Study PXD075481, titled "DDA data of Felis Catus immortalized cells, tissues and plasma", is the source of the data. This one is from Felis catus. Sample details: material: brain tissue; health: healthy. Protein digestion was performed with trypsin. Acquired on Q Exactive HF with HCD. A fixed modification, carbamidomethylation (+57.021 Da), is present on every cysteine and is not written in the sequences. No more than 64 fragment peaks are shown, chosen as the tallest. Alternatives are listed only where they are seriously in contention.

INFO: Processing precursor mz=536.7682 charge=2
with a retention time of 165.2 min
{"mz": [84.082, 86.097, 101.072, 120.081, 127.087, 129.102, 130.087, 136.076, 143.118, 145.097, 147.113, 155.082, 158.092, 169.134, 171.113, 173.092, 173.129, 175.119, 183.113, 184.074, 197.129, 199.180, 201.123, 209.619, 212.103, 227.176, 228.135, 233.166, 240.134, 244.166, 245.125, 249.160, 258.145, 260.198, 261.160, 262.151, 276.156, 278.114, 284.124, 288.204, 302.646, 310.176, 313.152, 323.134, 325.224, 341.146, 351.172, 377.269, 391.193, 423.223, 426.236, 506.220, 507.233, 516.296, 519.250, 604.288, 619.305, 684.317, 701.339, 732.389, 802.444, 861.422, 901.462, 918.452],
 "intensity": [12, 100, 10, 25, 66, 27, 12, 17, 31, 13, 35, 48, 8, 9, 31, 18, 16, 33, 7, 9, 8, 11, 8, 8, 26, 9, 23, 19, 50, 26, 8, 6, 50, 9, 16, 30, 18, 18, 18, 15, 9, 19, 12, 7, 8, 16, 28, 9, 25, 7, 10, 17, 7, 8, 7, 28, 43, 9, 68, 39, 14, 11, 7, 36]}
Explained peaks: 175.119 y1; 262.151 y2; 391.193 y3; 506.220 y4; 619.305 y5; 732.389 y6; 918.452 y8; 155.082 b2; 212.103 b3; 341.146 b4; 158.092 y1-NH3; 245.125 y2-NH3; 323.134 b4-H2O; 127.087 a2; 313.152 a4; 284.124 internal PGE; 86.097 imm. L/I
Match: GPGEILDESR
Chance of being right: 0.99
Not ruled out: none found
Chemical formula: C44H73N13O18
Precursor error: +2.0 ppm
Cleavages seen: 8 of 9
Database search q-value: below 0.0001
Source protein: Class II aldolase/adducin N-terminal domain-containing protein (ADD1, A0ABI7ZVS1)
Protein positions: 616-625
Taxon: Felis catus
Precursor neutral mass: 1071.522 Da